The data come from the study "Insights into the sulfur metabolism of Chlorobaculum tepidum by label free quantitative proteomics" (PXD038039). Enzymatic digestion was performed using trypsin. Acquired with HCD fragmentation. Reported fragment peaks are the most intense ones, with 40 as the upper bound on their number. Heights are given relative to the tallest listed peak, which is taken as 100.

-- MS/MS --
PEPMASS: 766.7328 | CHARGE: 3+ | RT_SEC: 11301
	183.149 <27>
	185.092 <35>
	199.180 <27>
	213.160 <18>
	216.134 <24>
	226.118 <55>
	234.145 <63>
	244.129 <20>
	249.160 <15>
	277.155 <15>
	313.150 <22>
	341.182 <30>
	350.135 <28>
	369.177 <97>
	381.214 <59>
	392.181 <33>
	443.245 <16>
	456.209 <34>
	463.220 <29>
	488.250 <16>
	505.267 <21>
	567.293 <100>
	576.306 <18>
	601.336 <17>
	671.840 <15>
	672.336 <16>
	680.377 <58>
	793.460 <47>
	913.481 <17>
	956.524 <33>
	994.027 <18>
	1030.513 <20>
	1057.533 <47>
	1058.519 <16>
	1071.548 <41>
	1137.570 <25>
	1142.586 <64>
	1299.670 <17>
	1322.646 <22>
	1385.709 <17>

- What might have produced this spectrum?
  SPQPDKFLSGVADYLIWFSK (0.99)

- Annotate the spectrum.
  185.092	b2
216.134	y2-H2O
226.118	internal PQ
234.145	y2
244.129	internal DK
249.160	internal YL-CO
277.155	internal YL
313.150	b3
341.182	internal PDK
350.135	internal ADY
381.214	y3
392.181	internal DYL
463.220	internal ADYL
488.250	internal PDKF
505.267	internal DYLI
567.293	y4
601.336	internal PDKFL
671.840	b13++
672.336	b13++ isotope
680.377	y5
793.460	y6
913.481	b8
956.524	y7
1057.533	b10
1071.548	y8
1142.586	y9
1385.709	y12

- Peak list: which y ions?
  y2, y3, y4, y5, y6, y7, y8, y9 and y12.

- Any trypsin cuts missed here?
  1 missed, following K6.

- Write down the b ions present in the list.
  b2, b3, b8, b10 and b13.

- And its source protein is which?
  site-specific DNA-methyltransferase (adenine-specific) (CT1729, Q8KBQ5), residues 275 to 294.